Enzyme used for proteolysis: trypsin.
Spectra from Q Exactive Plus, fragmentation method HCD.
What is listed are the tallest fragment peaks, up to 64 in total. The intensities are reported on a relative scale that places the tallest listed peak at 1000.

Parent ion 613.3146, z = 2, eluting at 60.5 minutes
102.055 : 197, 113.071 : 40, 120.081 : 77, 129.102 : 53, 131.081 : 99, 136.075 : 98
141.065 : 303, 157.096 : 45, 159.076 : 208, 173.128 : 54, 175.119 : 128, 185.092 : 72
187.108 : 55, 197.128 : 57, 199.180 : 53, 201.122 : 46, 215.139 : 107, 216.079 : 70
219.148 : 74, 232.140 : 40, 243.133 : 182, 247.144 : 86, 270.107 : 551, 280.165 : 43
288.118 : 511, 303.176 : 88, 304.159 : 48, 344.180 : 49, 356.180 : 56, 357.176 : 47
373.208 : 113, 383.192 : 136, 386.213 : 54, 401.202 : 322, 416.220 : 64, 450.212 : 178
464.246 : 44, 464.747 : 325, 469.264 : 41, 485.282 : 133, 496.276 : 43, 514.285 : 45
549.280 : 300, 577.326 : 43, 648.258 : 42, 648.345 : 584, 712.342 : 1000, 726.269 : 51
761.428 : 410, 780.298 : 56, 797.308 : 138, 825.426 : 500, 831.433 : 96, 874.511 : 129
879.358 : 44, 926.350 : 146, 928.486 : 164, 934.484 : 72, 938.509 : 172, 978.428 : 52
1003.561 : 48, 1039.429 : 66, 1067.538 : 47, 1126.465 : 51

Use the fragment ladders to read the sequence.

With a charge of 2+, the precursor at m/z 613.3146 amounts to 1224.615 Da as a neutral molecule.

Beginning at water plus a proton (19.018), read the y ions from the C-terminus:
y1 175.119: +156.101 = R
y2 232.140: +57.021 = G
y3 303.176: +71.036 = A
y4 450.212: +147.036 = M(+15.99)
y5 549.280: +99.068 = V
y6 712.342: +163.062 = Y
y7 825.426: +113.084 = L/I
y8 938.509: +113.083 = L/I
From the last y ion up to MH+: 287.11 = a gap, perhaps T + W

b series read N-terminus first; origin at a proton (1.007):
b2 159.076: +158.069 = a gap, perhaps A + S, or G + T
b3 288.118: +129.042 = E
b4 401.202: +113.084 = L/I
b5 514.285: +113.083 = L/I

Sequence with mass gaps: <158.069>ELLYVM(+15.99)AGR. L is written for L/I.

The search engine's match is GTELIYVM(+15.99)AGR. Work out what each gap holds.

158.069: GT, 158.069 by calculation
Whole peptide: calculated 1224.617 Da, measured 1224.615.

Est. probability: 99%
Matched peaks: 712.342 (y6) | 648.345 (y6-CH4SO) | 270.107 (b3-H2O) | 288.118 (b3) | 825.426 (y7) | 761.428 (y7-CH4SO) | 401.202 (b4) | 141.065 (b2-H2O) | 549.280 (y5) | 159.076 (b2) | 102.055 (imm E) | 243.133 (EL internal) | 450.212 (y4) | 938.509 (y8) | 383.192 (b4-H2O) | 485.282 (y5-CH4SO) | 874.511 (y8-CH4SO) | 175.119 (y1) | 373.208 (a4) | 215.139 (EL-CO internal) | 131.081 (a2) | 136.075 (imm Y) | 303.176 (y3) | 386.213 (y4-CH4SO) | 344.180 (TEL internal) | 514.285 (b5) | 496.276 (b5-H2O) | 232.140 (y2)